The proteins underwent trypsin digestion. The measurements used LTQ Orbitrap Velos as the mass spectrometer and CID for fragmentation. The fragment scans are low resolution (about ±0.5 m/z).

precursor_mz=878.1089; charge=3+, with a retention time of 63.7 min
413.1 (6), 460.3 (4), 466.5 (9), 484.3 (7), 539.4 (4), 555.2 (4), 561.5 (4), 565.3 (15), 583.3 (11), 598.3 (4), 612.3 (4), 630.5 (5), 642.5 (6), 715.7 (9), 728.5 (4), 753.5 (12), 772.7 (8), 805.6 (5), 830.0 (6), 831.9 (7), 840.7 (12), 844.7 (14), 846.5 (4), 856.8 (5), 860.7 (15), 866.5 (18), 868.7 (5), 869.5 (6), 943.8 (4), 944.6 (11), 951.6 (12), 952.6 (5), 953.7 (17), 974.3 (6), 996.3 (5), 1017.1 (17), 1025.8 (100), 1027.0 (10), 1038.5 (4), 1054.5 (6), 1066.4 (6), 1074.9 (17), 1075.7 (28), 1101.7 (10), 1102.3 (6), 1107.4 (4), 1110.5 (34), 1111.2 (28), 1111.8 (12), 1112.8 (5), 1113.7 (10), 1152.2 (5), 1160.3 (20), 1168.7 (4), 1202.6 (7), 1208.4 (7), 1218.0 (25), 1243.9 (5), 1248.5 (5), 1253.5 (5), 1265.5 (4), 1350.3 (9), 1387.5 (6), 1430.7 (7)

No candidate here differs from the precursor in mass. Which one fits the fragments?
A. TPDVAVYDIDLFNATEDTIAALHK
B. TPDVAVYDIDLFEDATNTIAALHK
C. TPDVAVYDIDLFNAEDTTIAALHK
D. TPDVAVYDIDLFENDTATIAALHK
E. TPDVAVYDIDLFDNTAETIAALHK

E; TPDVAVYDIDLFDNTAETIAALHK.

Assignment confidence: secure
What each peak is:
mz,ion
413.1,b4
484.3,b5
539.4,y5
565.3,b6-H2O
583.3,b6
642.5,y12++
715.7,y13++
753.5,y7
772.7,y14++
830.0,y15++
840.7,b15++
844.7,y23+++
953.7,y9
1025.8,y18++
1101.7,y20-H2O++
1110.5,y20++
1160.3,y21++
1168.7,y11
1202.6,b11
1218.0,y22++
1243.9,b23++
1430.7,y13